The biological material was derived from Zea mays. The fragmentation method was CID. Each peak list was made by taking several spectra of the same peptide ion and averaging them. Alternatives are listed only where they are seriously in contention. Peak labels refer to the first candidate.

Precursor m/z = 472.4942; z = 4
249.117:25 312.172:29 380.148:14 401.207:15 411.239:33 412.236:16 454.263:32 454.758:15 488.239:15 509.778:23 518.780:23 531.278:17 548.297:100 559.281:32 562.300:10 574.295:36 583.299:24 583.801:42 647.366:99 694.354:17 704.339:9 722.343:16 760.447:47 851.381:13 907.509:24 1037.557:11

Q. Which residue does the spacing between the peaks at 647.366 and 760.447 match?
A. It works out to 113.081, which fits leucine or isoleucine (L/I) (residue mass 113.084).

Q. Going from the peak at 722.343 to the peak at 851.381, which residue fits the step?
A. The distance between the peaks is 129.038, which fits the residue mass of glutamate (E), 129.043.

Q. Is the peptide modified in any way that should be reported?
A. No modification to report.

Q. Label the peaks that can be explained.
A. 312.17 [y2], 411.24 [y3], 548.30 [y4], 647.37 [y5], 760.45 [y6], 907.51 [y7], 454.26 [y7(2+)], 518.78 [y8(2+)], 583.30 [y9(2+)], 559.28 [b6], 722.34 [b7], 851.38 [b8], 531.28 [y4-17], 509.78 [y8-18(2+)], 574.30 [y9-18(2+)], 704.34 [b7-18], 694.35 [a7], 401.21 [internal PGVF], 488.24 [internal PGVFS], 412.24 [y3 13C], 454.76 [y7(2+) 13C]

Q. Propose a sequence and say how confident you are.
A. APGVFSYEEFLVHVHR
Probability: 0.99

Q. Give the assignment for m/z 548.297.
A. The ion at m/z 548.297 is y4, corresponding to the last 4 residues (HVHR), charge 1+.

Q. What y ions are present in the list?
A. y2, y3, y4, y5, y6, y7, y8 and y9.

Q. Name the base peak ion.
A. What appears at m/z 548.297 is y4, namely the last 4 residues (HVHR), charge 1+.

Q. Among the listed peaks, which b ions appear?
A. b6, b7 and b8.